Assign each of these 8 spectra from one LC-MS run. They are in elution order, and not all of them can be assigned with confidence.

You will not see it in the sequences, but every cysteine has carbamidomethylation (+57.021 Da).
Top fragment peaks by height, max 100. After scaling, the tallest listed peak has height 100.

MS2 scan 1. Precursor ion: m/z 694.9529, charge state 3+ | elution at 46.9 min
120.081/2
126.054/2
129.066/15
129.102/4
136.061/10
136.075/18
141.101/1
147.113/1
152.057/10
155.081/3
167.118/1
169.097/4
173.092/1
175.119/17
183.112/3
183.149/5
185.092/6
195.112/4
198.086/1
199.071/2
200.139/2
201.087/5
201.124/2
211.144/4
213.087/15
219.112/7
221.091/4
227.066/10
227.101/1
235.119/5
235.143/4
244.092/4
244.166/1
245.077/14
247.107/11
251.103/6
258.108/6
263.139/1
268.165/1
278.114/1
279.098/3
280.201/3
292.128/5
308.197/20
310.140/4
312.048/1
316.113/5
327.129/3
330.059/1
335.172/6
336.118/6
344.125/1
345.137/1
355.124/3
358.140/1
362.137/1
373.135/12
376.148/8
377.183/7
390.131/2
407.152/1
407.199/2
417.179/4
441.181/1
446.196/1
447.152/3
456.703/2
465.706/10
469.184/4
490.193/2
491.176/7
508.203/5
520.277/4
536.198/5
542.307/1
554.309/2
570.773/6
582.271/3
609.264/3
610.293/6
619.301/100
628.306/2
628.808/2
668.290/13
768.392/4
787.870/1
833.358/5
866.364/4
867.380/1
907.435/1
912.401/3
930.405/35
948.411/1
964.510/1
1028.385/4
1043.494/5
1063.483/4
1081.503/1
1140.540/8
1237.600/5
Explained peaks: 175.12 -> y1, 1028.39 -> y8, 668.29 -> y11^2, 129.07 -> b2, 258.11 -> b3, 373.14 -> b4, 536.20 -> b5, 446.20 -> y4-H3PO4, 609.26 -> y5-H3PO4, 833.36 -> y7-H3PO4, 417.18 -> y7-H3PO4^2, 930.41 -> y8-H3PO4, 465.71 -> y8-H3PO4^2, 1043.49 -> y9-H3PO4, 1140.54 -> y10-H3PO4, 570.77 -> y10-H3PO4^2, 1237.60 -> y11-H3PO4, 619.30 -> y11-H3PO4^2, 355.12 -> b4-H2O, 508.20 -> a5, 167.12 -> int. PP-CO, 173.09 -> int. AE-CO, 183.15 -> int. PL-CO, 185.09 -> int. PD-CO, 195.11 -> int. PP, 201.09 -> int. AE, 211.14 -> int. PL, 213.09 -> int. PD, 227.07 -> int. ED-H2O, 235.12 -> int. PH, 245.08 -> int. ED, 251.10 -> int. SY, 279.10 -> int. DY, 308.20 -> int. PPL, 310.14 -> int. PDP, 316.11 -> int. AED, 376.15 -> int. DYP, 491.18 -> int. DYPD, 520.28 -> int. PDPPL, 542.31 -> int. PPLPH, 136.08 -> Imm-Y
Plausible peptides: {"GAEDYPDPPLPHSYS(+79.97)SDR": "moderate, 70%", "GAEDYPDPPLPHS(+79.97)YSSDR": "very weak, 20%", "GAEDYPDPPLPHSYSS(+79.97)DR": "very weak, 5%"}
Too few site-determining ions to place the modification firmly.
From protein: Sorbin and SH3 domain-containing protein 2 (Sorbs2, Q3UTJ2)

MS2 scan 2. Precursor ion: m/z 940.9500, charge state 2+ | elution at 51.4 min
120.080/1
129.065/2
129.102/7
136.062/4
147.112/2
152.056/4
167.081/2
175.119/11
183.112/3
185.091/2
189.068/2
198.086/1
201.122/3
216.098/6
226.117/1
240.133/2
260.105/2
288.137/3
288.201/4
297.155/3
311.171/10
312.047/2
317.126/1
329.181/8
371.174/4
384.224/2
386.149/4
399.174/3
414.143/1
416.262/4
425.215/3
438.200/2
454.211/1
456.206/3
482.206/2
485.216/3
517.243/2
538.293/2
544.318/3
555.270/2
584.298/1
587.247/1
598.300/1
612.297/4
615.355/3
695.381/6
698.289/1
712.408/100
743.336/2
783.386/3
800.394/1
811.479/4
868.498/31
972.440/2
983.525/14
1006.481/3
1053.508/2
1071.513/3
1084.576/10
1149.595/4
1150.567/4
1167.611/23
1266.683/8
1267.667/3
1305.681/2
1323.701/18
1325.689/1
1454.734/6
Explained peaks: 175.12 -> y1, 288.20 -> y2, 416.26 -> y3, 544.32 -> y4, 615.36 -> y5, 712.41 -> y6, 811.48 -> y7, 868.50 -> y8, 983.53 -> y9, 1084.58 -> y10, 201.12 -> b2, 329.18 -> b3, 517.24 -> b5, 695.38 -> y6-NH3, 1167.61 -> y11-H3PO4, 1266.68 -> y12-H3PO4, 1323.70 -> y13-H3PO4, 1454.73 -> y14-H3PO4, 183.11 -> b2-H2O, 311.17 -> b3-H2O, 598.30 -> b6-H2O, 800.39 -> b8-H3PO4, 972.44 -> b10-H3PO4, 1071.51 -> b11-H3PO4, 189.07 -> int. MG, 198.09 -> int. SQ-H2O, 216.10 -> int. SQ, 260.11 -> int. QM, 288.14 -> int. MGV, 297.16 -> int. PAQ, 317.13 -> int. QMG, 425.22 -> int. PAQQ, 538.29 -> int. PAQQL
Plausible peptides: {"LSQMGVT(+79.97)TDGVPAQQLR": "very strong, 98%"}
Mods: phosphorylation on T7; Molecular formula: C75H130N23O29PS; Share of listed intensity explained: 78%; Cleavages seen: 13 of 16; From protein: Ras/Rap GTPase-activating protein SynGAP (Syngap1, F6SEU4)

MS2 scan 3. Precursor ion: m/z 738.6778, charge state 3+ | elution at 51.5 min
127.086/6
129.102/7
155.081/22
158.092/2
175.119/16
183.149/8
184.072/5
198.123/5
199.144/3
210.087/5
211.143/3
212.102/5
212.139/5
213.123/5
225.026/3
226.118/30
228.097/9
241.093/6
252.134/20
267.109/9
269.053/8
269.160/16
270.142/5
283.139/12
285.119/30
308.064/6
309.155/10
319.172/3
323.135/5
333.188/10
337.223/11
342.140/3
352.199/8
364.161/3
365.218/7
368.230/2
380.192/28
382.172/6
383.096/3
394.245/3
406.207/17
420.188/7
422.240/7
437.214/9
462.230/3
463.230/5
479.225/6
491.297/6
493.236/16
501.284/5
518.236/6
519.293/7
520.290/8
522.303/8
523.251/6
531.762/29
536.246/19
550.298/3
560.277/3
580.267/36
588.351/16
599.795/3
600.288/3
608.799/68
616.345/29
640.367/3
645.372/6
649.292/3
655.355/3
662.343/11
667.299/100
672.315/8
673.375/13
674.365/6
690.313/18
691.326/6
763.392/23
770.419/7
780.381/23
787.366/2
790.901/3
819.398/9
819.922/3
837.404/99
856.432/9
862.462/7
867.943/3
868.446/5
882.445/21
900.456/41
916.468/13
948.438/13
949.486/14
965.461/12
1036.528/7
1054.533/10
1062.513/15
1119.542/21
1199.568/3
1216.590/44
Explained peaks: 175.12 -> y1, 319.17 -> y3, 406.21 -> y4, 493.24 -> y5, 580.27 -> y6, 667.30 -> y7, 780.38 -> y8, 837.40 -> y9, 965.46 -> y10, 1062.51 -> y11, 531.76 -> y11^2, 1119.54 -> y12, 560.28 -> y12^2, 1216.59 -> y13, 608.80 -> y13^2, 790.90 -> y17^2, 867.94 -> y19^2, 916.47 -> y20^2, 269.05 -> b2, 383.10 -> b4, 158.09 -> y1-NH3, 649.29 -> y7-H2O, 819.40 -> y9-H2O, 948.44 -> y10-NH3, 523.25 -> y11-NH3^2, 1199.57 -> y13-NH3, 599.80 -> y13-H2O^2, 600.29 -> y13-NH3^2, 228.10 -> b3-H3PO4, 308.06 -> b3-H2O, 285.12 -> b4-H3PO4, 382.17 -> b5-H3PO4, 479.23 -> b6-H3PO4, 536.25 -> b7-H3PO4, 690.31 -> b9-H3PO4, 787.37 -> b10-H3PO4, 900.46 -> b11-H3PO4, 1054.53 -> b13-H3PO4, 127.09 -> int. GP-CO, 155.08 -> int. GP, 183.15 -> int. PL-CO, 198.12 -> int. PQ-CO, 211.14 -> int. PL, 212.10 -> int. GGP, 226.12 -> int. PQ, 252.13 -> int. GPP, 283.14 -> int. GPQ, 309.16 -> int. GGPP, 365.22 -> int. PGPL, 380.19 -> int. PGPQ, 437.21 -> int. PGPQG, 519.29 -> int. PGPGPL, 550.30 -> int. PGPQGL, 868.45 -> y19^2 isotope
Plausible peptides: {"S(+79.97)TGGPPGPGPLPGPQGLSSSSGSR": "moderate, 80%", "ST(+79.97)GGPPGPGPLPGPQGLSSSSGSR": "very weak, 20%"}
Too few site-determining ions to place the modification firmly.
From protein: Arf-GAP with GTPase, ANK repeat and PH domain-containing protein 2 (Agap2, Q3UHD9)

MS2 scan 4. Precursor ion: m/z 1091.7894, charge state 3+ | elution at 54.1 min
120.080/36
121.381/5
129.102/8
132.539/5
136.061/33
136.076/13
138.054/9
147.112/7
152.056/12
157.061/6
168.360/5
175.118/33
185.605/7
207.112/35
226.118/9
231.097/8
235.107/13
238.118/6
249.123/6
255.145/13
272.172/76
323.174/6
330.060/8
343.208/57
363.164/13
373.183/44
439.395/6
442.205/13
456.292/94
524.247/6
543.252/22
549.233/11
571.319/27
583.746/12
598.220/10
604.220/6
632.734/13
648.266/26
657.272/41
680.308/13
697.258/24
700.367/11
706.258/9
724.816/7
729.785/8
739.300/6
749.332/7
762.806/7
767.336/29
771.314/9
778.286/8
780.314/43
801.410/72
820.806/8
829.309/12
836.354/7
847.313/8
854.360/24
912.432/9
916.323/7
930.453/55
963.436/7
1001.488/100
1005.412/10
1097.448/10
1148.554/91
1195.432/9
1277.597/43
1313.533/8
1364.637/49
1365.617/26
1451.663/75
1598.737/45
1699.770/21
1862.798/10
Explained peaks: 175.12 -> y1, 272.17 -> y2, 343.21 -> y3, 456.29 -> y4, 571.32 -> y5, 700.37 -> y6, 801.41 -> y7, 930.45 -> y8, 1001.49 -> y9, 1148.55 -> y10, 1277.60 -> y11, 1364.64 -> y12, 1451.66 -> y13, 1598.74 -> y14, 1699.77 -> y15, 373.18 -> b3, 778.29 -> b6, 1195.43 -> b10, 598.22 -> b10^2, 706.26 -> b12^2, 255.15 -> y2-NH3, 912.43 -> y8-H2O, 442.21 -> b4-H3PO4, 543.25 -> b5-H3PO4, 680.31 -> b6-H3PO4, 767.34 -> b7-H3PO4, 847.31 -> b7-H2O, 1097.45 -> b10-H3PO4, 549.23 -> b10-H3PO4^2, 632.73 -> b11-H2O^2, 1313.53 -> b12-H3PO4, 657.27 -> b12-H3PO4^2, 697.26 -> b12-H2O^2, 829.31 -> b14-H2O^2, 207.11 -> int. FS-CO, 231.10 -> int. ET, 235.11 -> int. FS, 249.12 -> int. TF, 120.08 -> Imm-F, 136.08 -> Imm-Y
Plausible peptides: {"RTDS(+79.97)THSSNESEYTFSSEFAETEDIAPR": "moderate, 70%", "RTDST(+79.97)HSSNESEYTFSSEFAETEDIAPR": "very weak, 15%", "RTDSTHS(+79.97)SNESEYTFSSEFAETEDIAPR": "very weak, 5%"}
Too few site-determining ions to place the modification firmly.
From protein: Unconventional myosin-Va (Myo5a, Q99104)

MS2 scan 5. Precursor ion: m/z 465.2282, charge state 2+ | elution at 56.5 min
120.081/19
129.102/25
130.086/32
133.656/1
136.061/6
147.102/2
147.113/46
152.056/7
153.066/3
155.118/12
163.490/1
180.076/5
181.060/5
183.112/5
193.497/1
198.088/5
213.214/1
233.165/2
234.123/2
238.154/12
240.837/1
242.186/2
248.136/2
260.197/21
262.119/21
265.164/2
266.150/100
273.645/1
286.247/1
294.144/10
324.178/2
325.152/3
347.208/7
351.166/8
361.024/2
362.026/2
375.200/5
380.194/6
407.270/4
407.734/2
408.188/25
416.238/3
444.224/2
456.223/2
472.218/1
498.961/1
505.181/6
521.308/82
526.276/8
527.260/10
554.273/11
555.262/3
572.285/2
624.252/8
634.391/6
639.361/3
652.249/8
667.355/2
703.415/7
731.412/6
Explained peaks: 147.11 -> y1, 260.20 -> y2, 521.31 -> y5, 634.39 -> y6, 129.10 -> y1-H2O, 130.09 -> y1-NH3, 242.19 -> y2-H2O, 703.42 -> y7-H3PO4, 198.09 -> b2-H3PO4, 505.18 -> b5-H2O, 572.29 -> b6-H3PO4, 652.25 -> b6-H2O, 416.24 -> precursor-H3PO4^2, 456.22 -> precursor-H2O^2, 262.12 -> int. GGF, 375.20 -> int. LGGF, 120.08 -> Imm-F
Plausible peptides: {"QS(+79.97)LGGFLK": "very strong, 99%"}
Mods: phosphorylation on S2; Molecular formula: C39H65N10O14P; Share of listed intensity explained: 50%; Cleavages seen: 4 of 7; From protein: Breast carcinoma-amplified sequence 1 homolog (Bcas1, Q80YN3)

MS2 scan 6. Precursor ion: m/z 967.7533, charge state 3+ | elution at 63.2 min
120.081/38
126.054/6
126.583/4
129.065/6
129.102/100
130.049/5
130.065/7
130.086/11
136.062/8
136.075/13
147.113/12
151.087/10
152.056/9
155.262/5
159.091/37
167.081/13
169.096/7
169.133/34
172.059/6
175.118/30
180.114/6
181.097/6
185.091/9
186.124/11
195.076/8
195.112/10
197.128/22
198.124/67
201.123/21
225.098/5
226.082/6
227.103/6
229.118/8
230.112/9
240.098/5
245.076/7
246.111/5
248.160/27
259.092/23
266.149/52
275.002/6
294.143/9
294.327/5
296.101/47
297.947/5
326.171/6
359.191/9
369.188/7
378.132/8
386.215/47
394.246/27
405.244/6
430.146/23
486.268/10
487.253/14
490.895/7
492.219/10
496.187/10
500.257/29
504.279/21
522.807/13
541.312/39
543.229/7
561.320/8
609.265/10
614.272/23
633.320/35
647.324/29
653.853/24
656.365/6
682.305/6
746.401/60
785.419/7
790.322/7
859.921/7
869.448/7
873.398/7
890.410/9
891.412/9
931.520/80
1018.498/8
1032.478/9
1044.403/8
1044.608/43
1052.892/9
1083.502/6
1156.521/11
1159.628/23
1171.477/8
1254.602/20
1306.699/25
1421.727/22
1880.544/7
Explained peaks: 147.11 -> y1, 248.16 -> y2, 504.28 -> y4, 633.32 -> y5, 746.40 -> y6, 931.52 -> y8, 1044.61 -> y9, 522.81 -> y9^2, 1159.63 -> y10, 1306.70 -> y11, 653.85 -> y11^2, 1421.73 -> y12, 296.10 -> b2, 492.22 -> b4, 129.10 -> y1-H2O, 130.09 -> y1-NH3, 359.19 -> y3-NH3, 486.27 -> y4-H2O, 487.25 -> y4-NH3, 1156.52 -> y20-H3PO4^2, 1254.60 -> y22-H3PO4^2, 198.12 -> b2-H3PO4, 394.25 -> b4-H3PO4, 541.31 -> b5-H3PO4, 169.13 -> int. PV-CO, 186.12 -> int. GK, 197.13 -> int. PV, 201.12 -> int. DL-CO, 229.12 -> int. DL, 230.11 -> int. QT, 245.08 -> int. DE, 378.13 -> int. DFD, 120.08 -> Imm-F
Plausible peptides: {"KS(+79.97)PVFSDEDS(+79.97)DLDFDIGKLEQQTK": "moderate, 70%", "KS(+79.97)PVFS(+79.97)DEDSDLDFDIGKLEQQTK": "very weak, 30%"}
Too few site-determining ions to place the modification firmly.
From protein: U3 small nucleolar ribonucleoprotein protein MPP10 (Mphosph10, Q810V0)

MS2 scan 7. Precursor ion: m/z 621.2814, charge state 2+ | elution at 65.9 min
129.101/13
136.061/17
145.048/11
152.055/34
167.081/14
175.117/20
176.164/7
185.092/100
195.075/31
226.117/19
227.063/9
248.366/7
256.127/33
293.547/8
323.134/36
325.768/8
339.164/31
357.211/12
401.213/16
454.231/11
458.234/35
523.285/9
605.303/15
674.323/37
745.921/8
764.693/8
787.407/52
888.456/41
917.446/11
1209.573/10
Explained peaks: 175.12 -> y1, 401.21 -> y3, 458.23 -> y4, 605.30 -> y5, 185.09 -> b2, 256.13 -> b3, 674.32 -> y6-H3PO4, 787.41 -> y7-H3PO4, 888.46 -> y8-H3PO4, 167.08 -> b2-H2O, 339.16 -> b4-H2O, 357.21 -> int. AATL
Plausible peptides: {"(+42.01)-AAATLS(+79.97)FGPER": "very strong, 99%"}
Mods: acetylation on the N-terminus and phosphorylation on S6; Molecular formula: C51H81N14O20P; Share of listed intensity explained: 61%; Cleavages seen: 6 of 10; From protein: Nischarin (Nisch, Q80TM9)

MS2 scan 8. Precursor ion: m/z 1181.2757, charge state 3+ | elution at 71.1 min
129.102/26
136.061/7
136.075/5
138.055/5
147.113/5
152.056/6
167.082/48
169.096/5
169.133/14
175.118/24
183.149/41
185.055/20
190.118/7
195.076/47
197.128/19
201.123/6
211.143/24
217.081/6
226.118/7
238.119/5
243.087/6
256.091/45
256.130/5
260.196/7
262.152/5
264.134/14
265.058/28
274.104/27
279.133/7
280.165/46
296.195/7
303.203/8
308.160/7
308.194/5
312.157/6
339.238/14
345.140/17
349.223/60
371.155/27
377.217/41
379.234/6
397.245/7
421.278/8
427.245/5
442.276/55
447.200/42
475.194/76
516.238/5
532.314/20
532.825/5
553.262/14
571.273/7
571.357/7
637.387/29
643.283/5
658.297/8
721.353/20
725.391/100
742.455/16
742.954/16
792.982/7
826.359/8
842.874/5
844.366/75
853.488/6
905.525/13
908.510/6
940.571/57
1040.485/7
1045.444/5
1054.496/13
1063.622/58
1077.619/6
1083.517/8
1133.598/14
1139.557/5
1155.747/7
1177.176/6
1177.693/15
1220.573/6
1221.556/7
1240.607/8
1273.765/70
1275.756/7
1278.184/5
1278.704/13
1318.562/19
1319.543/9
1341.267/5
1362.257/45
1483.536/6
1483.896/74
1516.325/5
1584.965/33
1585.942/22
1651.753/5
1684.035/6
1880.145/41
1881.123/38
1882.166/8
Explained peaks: 175.12 -> y1, 442.28 -> y4, 725.39 -> y7, 853.49 -> y8, 427.25 -> y8^2, 1063.62 -> y10, 532.31 -> y10^2, 1273.77 -> y12, 637.39 -> y12^2, 1483.90 -> y14, 742.46 -> y14^2, 1584.97 -> y15, 792.98 -> y15^2, 1684.04 -> y16, 1880.15 -> y18, 940.57 -> y18^2, 1177.18 -> y23^2, 1278.18 -> y25^2, 1362.26 -> y27^2, 274.10 -> b3, 345.14 -> b4, 185.06 -> b2-H2O, 256.09 -> b3-H2O, 721.35 -> b8-H3PO4, 169.10 -> int. AP, 169.13 -> int. PV-CO, 183.15 -> int. PI-CO, 197.13 -> int. PV, 201.12 -> int. SL, 211.14 -> int. PI, 238.12 -> int. PAS-H2O, 256.13 -> int. PAS, 265.06 -> int. PS(+79.97), 296.20 -> int. PVV, 308.19 -> int. PIP, 312.16 -> int. DPV, 339.24 -> int. PLK, 371.16 -> int. PASD, 379.23 -> int. PIPA, 397.25 -> int. PVVT, 421.28 -> int. PLPL, 475.19 -> int. PS(+79.97)PI, 571.27 -> int. PASDSL, 643.28 -> int. PS(+79.97)PIPA, 742.95 -> y14^2 isotope
Plausible peptides: {"DSAAPS(+79.97)PIPASDSLSADPVVTPLPLPLKPGEPGLR": "strong, 90%"}
Mods: phosphorylation on S6; Molecular formula: C155H254N39O53P; Share of listed intensity explained: 58%; Cleavages seen: 15 of 34; From protein: FK506-binding protein 15 (Fkbp15, Q6P9Q6)

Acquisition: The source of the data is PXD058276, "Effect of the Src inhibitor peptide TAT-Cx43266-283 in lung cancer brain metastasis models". The biological material was derived from Mus musculus. Recorded for this sample: extract: phosphopeptides (titanium dioxide enrichment). Proteins were cut into peptides with trypsin. Measured on Q Exactive.